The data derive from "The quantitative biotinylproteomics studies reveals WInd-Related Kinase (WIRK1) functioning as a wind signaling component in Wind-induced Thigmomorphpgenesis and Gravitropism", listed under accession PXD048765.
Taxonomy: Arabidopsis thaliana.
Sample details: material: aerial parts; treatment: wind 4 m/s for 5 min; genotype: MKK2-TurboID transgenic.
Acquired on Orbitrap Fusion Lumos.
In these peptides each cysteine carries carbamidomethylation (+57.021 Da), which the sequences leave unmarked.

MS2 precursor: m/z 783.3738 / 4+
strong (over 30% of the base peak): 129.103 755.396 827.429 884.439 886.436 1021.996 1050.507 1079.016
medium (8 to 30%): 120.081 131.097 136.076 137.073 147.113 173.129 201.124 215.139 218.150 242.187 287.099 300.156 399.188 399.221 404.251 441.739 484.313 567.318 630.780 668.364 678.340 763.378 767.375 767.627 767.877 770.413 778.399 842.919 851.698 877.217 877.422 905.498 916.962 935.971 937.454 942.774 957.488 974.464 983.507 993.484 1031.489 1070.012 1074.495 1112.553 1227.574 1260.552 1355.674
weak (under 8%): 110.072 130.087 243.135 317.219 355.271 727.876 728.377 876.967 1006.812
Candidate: LKLEGNDGM[+15.9949]GGGDVSETVKDEVESTYSVAK
Assignment confidence: confident
Mods: oxidation on M9
Elemental formula: C130H212N34O53S
Theoretical neutral mass: 3129.4660 Da
Error: +0.0 ppm
Matched intensity: 83%
Neutral mass: 3129.466 Da
Order taken from the database: L1-K2, G5-D7
Annotation: 129.103 = y1-H2O | 130.087 = y1-NH3 | 136.076 = imm(Y) | 147.113 = y1 | 201.124 = y2-NH3 | 215.139 = int LE-CO | 218.150 = y2 | 242.187 = b2 | 243.135 = int LE | 287.099 = int GND | 300.156 = int LEG | 317.219 = y3 | 355.271 = b3 | 404.251 = y4 | 484.313 = b4 | 567.318 = y5 | 630.780 = b13 2+ | 668.364 = y6 | 678.340 = y12 2+ | 727.876 = y13 2+ | 728.377 = y13 2+ iso1 | 755.396 = y7 | 767.375 = precursor-CH4SO 4+ | 767.627 = precursor-CH4SO 4+ iso1 | 767.877 = precursor-CH4SO 4+ iso2 | 770.413 = b7 | 778.399 = y14 2+ | 827.429 = b8 | 842.919 = y15 2+ | 884.439 = y8 | 886.436 = y16 2+ | 935.971 = y17 2+ | 974.464 = b9 | 983.507 = y9 | 993.484 = y18 2+ | 1021.996 = y19 2+ | 1031.489 = b10 | 1050.507 = y20 2+ | 1070.012 = y21-H2O 2+ | 1074.495 = b21 2+ | 1079.016 = y21 2+ | 1112.553 = y10 | 1227.574 = y11 | 1260.552 = b13 | 1355.674 = y12